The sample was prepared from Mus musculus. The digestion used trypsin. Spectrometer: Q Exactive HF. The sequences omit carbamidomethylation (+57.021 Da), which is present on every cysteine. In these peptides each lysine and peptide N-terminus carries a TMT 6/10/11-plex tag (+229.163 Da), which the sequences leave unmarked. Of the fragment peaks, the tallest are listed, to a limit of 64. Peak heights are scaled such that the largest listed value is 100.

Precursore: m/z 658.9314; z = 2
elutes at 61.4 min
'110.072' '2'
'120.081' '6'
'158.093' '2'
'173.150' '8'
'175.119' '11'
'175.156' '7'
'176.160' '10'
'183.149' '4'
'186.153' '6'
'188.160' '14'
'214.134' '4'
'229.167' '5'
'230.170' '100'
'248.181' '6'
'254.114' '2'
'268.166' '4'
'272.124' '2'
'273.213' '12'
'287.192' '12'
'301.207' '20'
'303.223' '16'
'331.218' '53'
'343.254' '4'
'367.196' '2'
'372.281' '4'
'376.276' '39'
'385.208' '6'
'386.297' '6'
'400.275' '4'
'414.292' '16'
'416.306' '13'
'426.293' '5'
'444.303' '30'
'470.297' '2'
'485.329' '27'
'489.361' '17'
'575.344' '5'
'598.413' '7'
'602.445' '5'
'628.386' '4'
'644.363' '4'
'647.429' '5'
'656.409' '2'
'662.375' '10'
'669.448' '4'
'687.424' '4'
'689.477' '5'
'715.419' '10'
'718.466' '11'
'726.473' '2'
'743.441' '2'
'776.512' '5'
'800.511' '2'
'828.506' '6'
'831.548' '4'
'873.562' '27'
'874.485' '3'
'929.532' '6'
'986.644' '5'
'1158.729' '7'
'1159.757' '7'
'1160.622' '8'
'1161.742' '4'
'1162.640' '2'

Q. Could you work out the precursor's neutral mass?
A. Mass (neutral) 1315.848 Da, computed as (m/z − 1.00728) × 2.

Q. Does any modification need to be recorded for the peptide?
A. No modification to report.

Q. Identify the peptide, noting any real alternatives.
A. TLPSSLLK (confidence 0.99)

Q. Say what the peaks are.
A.
ion	m/z
y1	376.276
y2	489.361
y3	602.445
y4	689.477
y5	776.512
y6	873.562
y7	986.644
b1	331.218
b2	444.303
b4	628.386
b5	715.419
b6	828.506
b2-H2O	426.293
a1	303.223
a2	416.306
a5	687.424
a6	800.511
PSS-H2O internal	254.114
PSS internal	272.124
LPSS internal	385.208
intact tag	230.170
Likely co-fragmented peptide: TLMSPLGITR (2+), giving y1 175.119, b3 575.344, y6 656.409, b4 662.375, y7 743.441, y8 874.485, b7 929.532